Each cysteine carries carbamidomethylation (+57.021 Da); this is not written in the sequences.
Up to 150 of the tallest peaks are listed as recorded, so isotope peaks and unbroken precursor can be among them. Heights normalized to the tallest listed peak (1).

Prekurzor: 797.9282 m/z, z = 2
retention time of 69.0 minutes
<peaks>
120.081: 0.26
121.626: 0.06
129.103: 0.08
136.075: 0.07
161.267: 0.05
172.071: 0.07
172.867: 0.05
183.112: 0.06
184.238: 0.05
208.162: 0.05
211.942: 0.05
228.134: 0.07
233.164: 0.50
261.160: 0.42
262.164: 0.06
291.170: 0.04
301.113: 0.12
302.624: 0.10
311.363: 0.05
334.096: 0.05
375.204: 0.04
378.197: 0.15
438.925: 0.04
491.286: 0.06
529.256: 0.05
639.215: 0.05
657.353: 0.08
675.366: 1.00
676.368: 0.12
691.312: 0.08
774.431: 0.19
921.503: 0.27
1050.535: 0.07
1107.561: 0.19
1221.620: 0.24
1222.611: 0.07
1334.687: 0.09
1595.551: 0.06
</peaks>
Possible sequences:
#1 LFINGEFVPSISGSK [high]
Share of listed intensity explained: 81%
Bond coverage: 10 of 14
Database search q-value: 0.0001
From protein: aldehyde dehydrogenase (NAD(+)) (ASPBRDRAFT_33923, A0A1L9U790)
Neutral mass: 1593.842 Da
Peak assignments: 675.366 y7, 233.164 a2, 261.160 b2, 921.503 y9, 120.081 imm. F, 1221.620 y12, 774.431 y8, 1107.561 y11, 378.197 y4, 676.368 y7+i, 301.113 int NGE, 1334.687 y13, 129.103 y1-H2O, 657.353 y7-H2O, 228.134 int IN, 172.071 int NG, 1050.535 y10, 491.286 y5, 262.164 b2+i, 291.170 y3, 375.204 int FIN

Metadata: Sampled organism(s): Aspergillus brasiliensis CBS 101740. The sample: strain: CBS 101740; material: conidia; treatment: untreated control; dose: 0 J/cm2. The protein sample was treated with trypsin for digestion. Instrument of acquisition: Q Exactive HF.